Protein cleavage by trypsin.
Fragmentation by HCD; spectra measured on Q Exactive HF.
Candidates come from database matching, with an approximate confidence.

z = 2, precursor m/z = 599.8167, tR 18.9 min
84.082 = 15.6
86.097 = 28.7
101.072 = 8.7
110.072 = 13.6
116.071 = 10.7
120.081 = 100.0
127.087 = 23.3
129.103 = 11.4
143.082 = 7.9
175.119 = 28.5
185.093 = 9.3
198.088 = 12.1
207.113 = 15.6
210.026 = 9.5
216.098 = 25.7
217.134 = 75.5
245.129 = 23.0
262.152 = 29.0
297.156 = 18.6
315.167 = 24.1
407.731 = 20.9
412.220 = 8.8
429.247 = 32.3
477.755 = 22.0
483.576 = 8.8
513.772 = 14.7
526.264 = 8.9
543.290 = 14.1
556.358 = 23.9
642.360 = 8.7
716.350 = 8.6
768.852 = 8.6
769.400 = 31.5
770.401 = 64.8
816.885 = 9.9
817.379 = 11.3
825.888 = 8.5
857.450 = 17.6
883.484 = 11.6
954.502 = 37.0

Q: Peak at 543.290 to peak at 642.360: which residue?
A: Measured gap 99.070 versus residue mass 99.068: a match to valine (V).

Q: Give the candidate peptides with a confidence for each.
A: PFPSQVNPNAK [0.99]

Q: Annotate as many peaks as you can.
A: imm(K-NH3) = 84.082, imm(Q) = 101.072, imm(F) = 120.081, y1-H2O = 129.103, PS internal = 185.093, SQ-H2O internal = 198.088, SQ internal = 216.098, a2 = 217.134, b2 = 245.129, y3-NH3 = 315.167, y4-NH3 = 412.220, y4 = 429.247, y9²⁺ = 477.755, y5-NH3 = 526.264, y5 = 543.290, y6 = 642.360, y8 = 857.450, y9 = 954.502

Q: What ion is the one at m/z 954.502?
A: The ion y9 gives the peak at m/z 954.502; it corresponds to the last 9 residues (PSQVNPNAK), charge 1+.

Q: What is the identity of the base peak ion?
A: The ion at m/z 120.081 is imm(F), corresponding to the immonium ion of phenylalanine.

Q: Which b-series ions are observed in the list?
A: b2.

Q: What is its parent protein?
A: Ammonia monooxygenase, subunit C (amoC3, A0A0S4KQV9), residues 256 to 266; the same sequence is also encoded elsewhere (other genes: 1).